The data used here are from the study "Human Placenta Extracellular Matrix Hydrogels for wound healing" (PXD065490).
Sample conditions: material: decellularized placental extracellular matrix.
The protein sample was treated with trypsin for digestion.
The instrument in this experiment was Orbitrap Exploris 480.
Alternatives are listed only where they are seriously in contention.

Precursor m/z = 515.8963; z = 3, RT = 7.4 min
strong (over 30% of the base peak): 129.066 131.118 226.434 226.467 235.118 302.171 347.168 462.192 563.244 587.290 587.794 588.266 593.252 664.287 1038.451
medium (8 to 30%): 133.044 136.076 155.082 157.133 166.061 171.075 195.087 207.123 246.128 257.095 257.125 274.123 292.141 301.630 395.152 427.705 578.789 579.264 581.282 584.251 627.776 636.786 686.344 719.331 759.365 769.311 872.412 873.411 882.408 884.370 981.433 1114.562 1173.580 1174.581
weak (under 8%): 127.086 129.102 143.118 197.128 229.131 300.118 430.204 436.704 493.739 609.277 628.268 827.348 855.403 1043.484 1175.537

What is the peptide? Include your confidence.
IC[Carbamidomethyl]PHGPGYTTDGRD (99%)

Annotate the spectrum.
133.04 is C(cam) immonium, 136.08 is Y immonium, 246.13 is a2, 274.12 is b2, 292.14 is int PHG, 347.17 is y3, 395.15 is int C[Carbamidomethyl]PH, 430.20 is int TDGR, 462.19 is y4, 563.24 is y5, 588.27 is y11^2, 609.28 is int PHGPGY, 627.78 is y12-H2O^2, 628.27 is y12-NH3^2, 636.79 is y12^2, 664.29 is y6, 719.33 is b7, 827.35 is y7, 882.41 is b8, 884.37 is y8, 981.43 is y9, 1038.45 is y10

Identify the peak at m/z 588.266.
mz=588.266; ion=y11^2; description=the last 11 residues (HGPGYTTDGRD), charge 2+

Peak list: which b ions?
b2, b7 and b8.